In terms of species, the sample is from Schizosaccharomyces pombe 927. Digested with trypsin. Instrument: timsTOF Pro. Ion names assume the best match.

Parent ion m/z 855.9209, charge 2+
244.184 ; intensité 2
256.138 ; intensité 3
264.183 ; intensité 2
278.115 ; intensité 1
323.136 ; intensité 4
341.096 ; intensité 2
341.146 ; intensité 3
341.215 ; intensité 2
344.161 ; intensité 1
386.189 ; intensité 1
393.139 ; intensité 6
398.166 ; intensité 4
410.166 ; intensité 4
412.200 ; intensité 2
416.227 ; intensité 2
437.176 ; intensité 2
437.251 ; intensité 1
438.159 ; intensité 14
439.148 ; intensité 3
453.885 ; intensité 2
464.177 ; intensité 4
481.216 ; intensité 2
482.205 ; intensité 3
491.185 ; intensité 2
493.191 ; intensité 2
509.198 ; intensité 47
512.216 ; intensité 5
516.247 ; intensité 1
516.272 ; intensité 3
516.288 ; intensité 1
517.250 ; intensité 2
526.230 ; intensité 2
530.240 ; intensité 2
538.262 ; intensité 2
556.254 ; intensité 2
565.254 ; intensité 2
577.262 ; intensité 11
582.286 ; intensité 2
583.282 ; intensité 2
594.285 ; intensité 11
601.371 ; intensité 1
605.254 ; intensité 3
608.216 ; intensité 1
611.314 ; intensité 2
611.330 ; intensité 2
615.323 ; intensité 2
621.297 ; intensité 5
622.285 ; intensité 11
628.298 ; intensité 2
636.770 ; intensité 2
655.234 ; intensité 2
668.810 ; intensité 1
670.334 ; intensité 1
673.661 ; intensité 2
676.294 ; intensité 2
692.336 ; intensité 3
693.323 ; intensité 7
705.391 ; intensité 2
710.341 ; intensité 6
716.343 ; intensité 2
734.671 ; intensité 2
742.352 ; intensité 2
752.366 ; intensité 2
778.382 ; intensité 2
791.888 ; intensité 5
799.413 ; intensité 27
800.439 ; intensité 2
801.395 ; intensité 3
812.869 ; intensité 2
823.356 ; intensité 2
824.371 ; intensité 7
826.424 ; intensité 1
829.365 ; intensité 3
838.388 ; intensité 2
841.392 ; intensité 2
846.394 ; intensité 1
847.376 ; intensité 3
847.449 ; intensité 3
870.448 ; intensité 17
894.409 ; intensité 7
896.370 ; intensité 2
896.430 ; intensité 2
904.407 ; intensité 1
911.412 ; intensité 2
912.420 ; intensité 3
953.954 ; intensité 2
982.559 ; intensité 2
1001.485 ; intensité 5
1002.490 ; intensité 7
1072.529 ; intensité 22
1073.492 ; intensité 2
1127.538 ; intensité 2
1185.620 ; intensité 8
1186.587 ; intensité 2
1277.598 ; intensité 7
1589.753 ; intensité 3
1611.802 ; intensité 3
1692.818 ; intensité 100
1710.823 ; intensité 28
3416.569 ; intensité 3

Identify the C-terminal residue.
That is lysine (K).

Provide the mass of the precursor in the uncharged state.
Mass (neutral) 1709.827 Da, computed as (m/z − 1.00728) × 2.

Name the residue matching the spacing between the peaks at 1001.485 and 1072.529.
The peaks are 71.044 apart, matching alanine (A) with residue mass 71.037.

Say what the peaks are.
{"323.136": "b3-H2O", "341.146": "b3", "398.166": "internal PDNA", "437.176": "b4-H2O", "438.159": "b4-NH3", "509.198": "b5-NH3", "516.272": "y5", "526.230": "b5", "556.254": "internal PWTGN", "582.286": "internal PDNAIA", "621.297": "b6-H2O", "622.285": "b6-NH3", "692.336": "b7-H2O", "693.323": "b7-NH3", "710.341": "b7", "791.888": "y15 2+", "799.413": "y7", "824.371": "b8-NH3", "841.392": "b8", "870.448": "y8", "894.409": "b9-H2O", "912.420": "b9", "1001.485": "y9", "1072.529": "y10", "1185.620": "y11", "1710.823": "p"}

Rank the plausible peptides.
1. QPDNAIAMAPWTGNPK: 99%

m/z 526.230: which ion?
The signal at m/z 526.230 corresponds to b5, namely the first 5 residues (QPDNA), charge 1+.